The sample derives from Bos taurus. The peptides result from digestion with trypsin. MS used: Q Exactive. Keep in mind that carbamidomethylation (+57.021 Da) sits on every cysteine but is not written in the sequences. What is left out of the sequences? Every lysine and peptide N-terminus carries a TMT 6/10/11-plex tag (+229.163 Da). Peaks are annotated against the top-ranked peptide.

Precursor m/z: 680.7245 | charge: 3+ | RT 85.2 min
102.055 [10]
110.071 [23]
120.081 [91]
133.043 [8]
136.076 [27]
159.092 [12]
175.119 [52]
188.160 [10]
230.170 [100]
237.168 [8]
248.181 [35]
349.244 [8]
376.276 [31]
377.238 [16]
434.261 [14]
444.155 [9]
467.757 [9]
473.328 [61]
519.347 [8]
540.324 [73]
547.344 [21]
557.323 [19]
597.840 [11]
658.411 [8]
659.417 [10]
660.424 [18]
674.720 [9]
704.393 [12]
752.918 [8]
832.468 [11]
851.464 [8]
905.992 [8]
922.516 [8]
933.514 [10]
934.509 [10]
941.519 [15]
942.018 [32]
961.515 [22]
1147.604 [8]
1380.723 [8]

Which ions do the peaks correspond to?
230.170 is tag ion, 120.081 is immonium F, 540.324 is y7++, 175.119 is y1, 961.515 is b7, 547.344 is b3, 660.424 is b4, 377.238 is b1, 434.261 is b2, 597.840 is y8++, 832.468 is y13++, 933.514 is b13++, 102.055 is immonium E, 674.720 is p-H2O+++, 752.918 is b10++, 519.347 is a3, 1380.723 is y10, 349.244 is a1, 1147.604 is b9

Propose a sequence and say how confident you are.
{"FGLLGEDGEKTFLR": "99%"}

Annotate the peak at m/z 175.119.
m/z 175.119 is y1: the last residue (R), charge 1+.